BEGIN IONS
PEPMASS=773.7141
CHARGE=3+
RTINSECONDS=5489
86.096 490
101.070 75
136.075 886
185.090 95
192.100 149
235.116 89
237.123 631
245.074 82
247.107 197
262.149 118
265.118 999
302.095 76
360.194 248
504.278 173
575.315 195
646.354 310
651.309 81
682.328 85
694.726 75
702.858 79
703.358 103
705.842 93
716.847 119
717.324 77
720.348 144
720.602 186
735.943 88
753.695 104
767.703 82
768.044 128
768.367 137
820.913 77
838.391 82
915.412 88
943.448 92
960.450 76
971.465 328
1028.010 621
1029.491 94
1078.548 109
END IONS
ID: YTLGDEVHPAFSDLQAALESR (prob. 0.90)
Mods: none
Monoisotopic mass: 2318.1179 Da
Error: +1.1 ppm
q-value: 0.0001
Identified fragments: b2 265.12, imm(Y) 136.08, a2 237.12, y19++ 1028.01, imm(L/I) 86.10, y18++ 971.47, y6 646.35, b3-H2O 360.19, b2-H2O 247.11, y5 575.32, y4 504.28, prec-NH3+++ 768.04, y2 262.15, y20++ 1078.55, y13++ isotope 703.36, b19++ 1029.49, int HP 235.12, b8 915.41, prec-H2O+++ 767.70, int DE 245.07, y13++ 702.86, y15++ 820.91, int GDE 302.10, imm(Q) 101.07

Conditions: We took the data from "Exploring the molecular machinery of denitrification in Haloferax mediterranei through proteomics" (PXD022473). The sample is from Haloferax mediterranei ATCC 33500. Conditions of this sample: strain: R-4 (ATCC 33500); material: membrane fraction (detergent micelles); genotype: wild type; treatment: anaerobic with 50 mM nitrate (denitrifying); time: 6 days anaerobic incubation; medium: 20% salt water with 0.5% yeast extract; extract: Triton X-100 solubilised membrane proteins; method: reversed-phase peptide LC, positive ESI QTOF, Auto MS/MS. Digestion protease: trypsin. The fragments were produced by CID.